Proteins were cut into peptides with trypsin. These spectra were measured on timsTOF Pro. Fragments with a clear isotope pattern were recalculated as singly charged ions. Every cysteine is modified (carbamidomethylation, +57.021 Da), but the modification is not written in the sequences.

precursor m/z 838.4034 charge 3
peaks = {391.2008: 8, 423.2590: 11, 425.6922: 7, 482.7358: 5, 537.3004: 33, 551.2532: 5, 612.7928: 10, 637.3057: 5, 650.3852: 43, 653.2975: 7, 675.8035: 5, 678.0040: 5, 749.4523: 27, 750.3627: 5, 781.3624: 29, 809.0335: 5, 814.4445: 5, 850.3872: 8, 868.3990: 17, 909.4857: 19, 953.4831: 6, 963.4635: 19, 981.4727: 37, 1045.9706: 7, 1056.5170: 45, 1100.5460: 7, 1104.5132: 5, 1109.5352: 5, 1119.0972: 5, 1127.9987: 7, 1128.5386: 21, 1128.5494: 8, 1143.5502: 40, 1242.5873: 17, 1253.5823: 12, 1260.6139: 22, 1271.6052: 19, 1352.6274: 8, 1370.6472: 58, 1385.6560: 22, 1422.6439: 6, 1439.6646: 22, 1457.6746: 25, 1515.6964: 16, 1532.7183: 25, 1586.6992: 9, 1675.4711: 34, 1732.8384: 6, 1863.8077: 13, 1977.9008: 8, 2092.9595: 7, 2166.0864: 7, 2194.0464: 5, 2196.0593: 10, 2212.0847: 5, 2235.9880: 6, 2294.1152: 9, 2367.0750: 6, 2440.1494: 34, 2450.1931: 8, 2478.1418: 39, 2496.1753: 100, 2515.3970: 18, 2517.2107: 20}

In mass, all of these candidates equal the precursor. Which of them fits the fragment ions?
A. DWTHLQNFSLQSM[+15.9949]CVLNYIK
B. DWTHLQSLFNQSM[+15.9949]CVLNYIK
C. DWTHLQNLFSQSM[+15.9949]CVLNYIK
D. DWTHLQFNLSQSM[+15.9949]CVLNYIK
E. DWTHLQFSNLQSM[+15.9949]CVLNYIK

Option B.

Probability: 0.99
Annotated peaks: y3 (423.26) | y4 (537.30) | y5 (650.39) | y6 (749.45) | y7 (909.49) | y8 (1056.52) | y9 (1143.55) | y10 (1271.61) | y11 (1385.66) | y12 (1532.72) | y14 (1732.84) | y18 (2212.08) | b5 (653.30) | b6 (781.36) | b7 (868.40) | b8 (981.47) | b9 (1128.55) | b10 (1242.59) | b11 (1370.65) | b12 (1457.67) | b15 (1863.81) | b17²⁺ (1045.97) | b19 (2367.08) | y10-H2O (1253.58) | y12-NH3 (1515.70) | y18-H2O (2194.05) | b7-H2O (850.39) | b7-H2O²⁺ (425.69) | b8-H2O (963.46) | b10-H2O²⁺ (612.79) | b11-H2O (1352.63) | b12-H2O (1439.66) | b13-H2O (1586.70) | b18-H2O (2235.99) | a8 (953.48) | a9 (1100.55)